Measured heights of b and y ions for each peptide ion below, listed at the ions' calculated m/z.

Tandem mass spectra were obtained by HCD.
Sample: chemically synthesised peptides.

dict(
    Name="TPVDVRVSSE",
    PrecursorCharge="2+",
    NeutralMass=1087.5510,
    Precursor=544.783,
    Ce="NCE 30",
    mz_values=[148.060, 199.108, 235.092, 298.176, 322.124, 413.203, 421.193, 427.740, 445.733, 471.256, 494.259, 512.271, 577.294, 668.373, 676.362, 767.441, 791.389, 854.473, 890.458, 941.505, 987.511],
    intensity_values=[6, 20, 8, 8, 2, 6, 1, 3, 3, 4, 100, 2, 8, 2, 27, 2, 59, 3, 44, 2, 9],
    label=["y1", "b2", "y2", "b3", "y3", "b4", "y4", "b8++", "y8++", "b9++", "y9++", "b5", "y5", "b6", "y6", "b7", "y7", "b8", "y8", "b9", "y9"]
)

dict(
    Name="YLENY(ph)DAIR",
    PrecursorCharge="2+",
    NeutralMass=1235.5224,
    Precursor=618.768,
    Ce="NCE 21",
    mz_values=[175.119, 277.155, 288.203, 359.240, 406.197, 474.267, 480.695, 520.240, 537.237, 717.297, 763.270, 831.340, 878.297, 949.334, 960.382, 1062.418, 1073.466],
    intensity_values=[16, 78, 5, 8, 22, 12, 46, 4, 42, 14, 7, 62, 5, 2, 100, 6, 9],
    label=["y1", "b2", "y2", "y3", "b3", "y4", "y7++", "b4", "y8++", "y5", "b5", "y6", "b6", "b7", "y7", "b8", "y8"]
)

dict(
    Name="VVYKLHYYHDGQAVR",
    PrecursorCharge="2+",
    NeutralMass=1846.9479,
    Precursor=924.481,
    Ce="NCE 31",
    mz_values=[175.119, 199.144, 274.187, 345.224, 362.207, 473.283, 490.302, 530.305, 554.762, 603.386, 623.292, 645.331, 679.834, 740.445, 743.881, 752.373, 782.390, 787.891, 825.413, 874.947, 903.509, 945.454, 1066.572, 1108.517, 1203.631, 1245.576, 1318.658, 1358.660, 1486.755, 1574.775, 1649.818, 1673.844],
    intensity_values=[19, 27, 3, 4, 13, 3, 13, 84, 3, 41, 12, 15, 12, 23, 27, 2, 36, 4, 40, 8, 18, 62, 8, 71, 4, 100, 15, 41, 7, 2, 5, 4],
    label=["y1", "b2", "y2", "y3", "b3", "y4", "b4", "y5", "y9++", "b5", "y10++", "y6", "y11++", "b6", "y12++", "b12++", "y7", "b13++", "y13++", "y14++", "b7", "y8", "b8", "y9", "b9", "y10", "b10", "y11", "y12", "b13", "y13", "b14"]
)

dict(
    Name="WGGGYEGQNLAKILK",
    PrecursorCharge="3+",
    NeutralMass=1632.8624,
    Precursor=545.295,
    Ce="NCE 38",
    mz_values=[147.113, 244.108, 260.197, 301.130, 343.252, 358.151, 373.281, 400.274, 492.814, 501.376, 521.214, 557.335, 572.413, 638.867, 650.257, 685.497, 707.278, 799.540, 927.599, 984.620, 1113.663],
    intensity_values=[100, 15, 81, 3, 2, 10, 45, 3, 8, 45, 13, 6, 81, 3, 8, 34, 9, 46, 6, 40, 12],
    label=["y1", "b2", "y2", "b3", "y6++", "b4", "y3", "y7++", "y9++", "y4", "b5", "y10++", "y5", "y11++", "b6", "y6", "b7", "y7", "y8", "y9", "y10"]
)